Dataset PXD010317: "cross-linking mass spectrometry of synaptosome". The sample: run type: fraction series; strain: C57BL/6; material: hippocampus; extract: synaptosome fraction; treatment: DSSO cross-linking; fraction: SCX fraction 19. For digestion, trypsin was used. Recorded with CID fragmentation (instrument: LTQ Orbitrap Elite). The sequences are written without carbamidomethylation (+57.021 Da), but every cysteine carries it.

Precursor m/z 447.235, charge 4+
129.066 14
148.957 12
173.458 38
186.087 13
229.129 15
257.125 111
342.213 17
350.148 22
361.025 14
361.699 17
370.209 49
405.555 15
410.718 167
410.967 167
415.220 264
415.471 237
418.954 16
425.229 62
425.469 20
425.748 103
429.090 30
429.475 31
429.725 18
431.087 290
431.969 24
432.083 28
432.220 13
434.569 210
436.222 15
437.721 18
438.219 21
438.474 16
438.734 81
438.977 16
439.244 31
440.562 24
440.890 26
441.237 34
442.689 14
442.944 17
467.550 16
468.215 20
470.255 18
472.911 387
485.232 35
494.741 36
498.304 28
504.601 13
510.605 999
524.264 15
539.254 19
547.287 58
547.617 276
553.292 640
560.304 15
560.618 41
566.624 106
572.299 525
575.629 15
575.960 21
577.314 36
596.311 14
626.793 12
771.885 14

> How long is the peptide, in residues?
16 residues in total.

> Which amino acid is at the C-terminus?
K, lysine.

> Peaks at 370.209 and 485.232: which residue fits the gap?
The gap is 115.023, which matches aspartate (D), residue mass 115.027.

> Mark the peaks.
y10^3 = 405.56 | y11^3 +S = 434.57 | y12^3 +D = 472.91 | y13^3 +L = 510.61 | y14^3 +Q = 553.29 | y14^4 = 415.22 | y15^3 +G = 572.30 | y15^4 = 429.48 | b2 +AG = 129.07 | b3 +Q = 257.13 | b4 +L = 370.21 | b5 +D = 485.23 | b14^2 = 771.89 | a3 = 229.13 | a4 = 342.21 | int. GQ = 186.09 | y14^4 isotope = 415.47 | y15^4 isotope = 429.73

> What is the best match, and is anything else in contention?
AGQLDSSQRDRNTLPK 0.90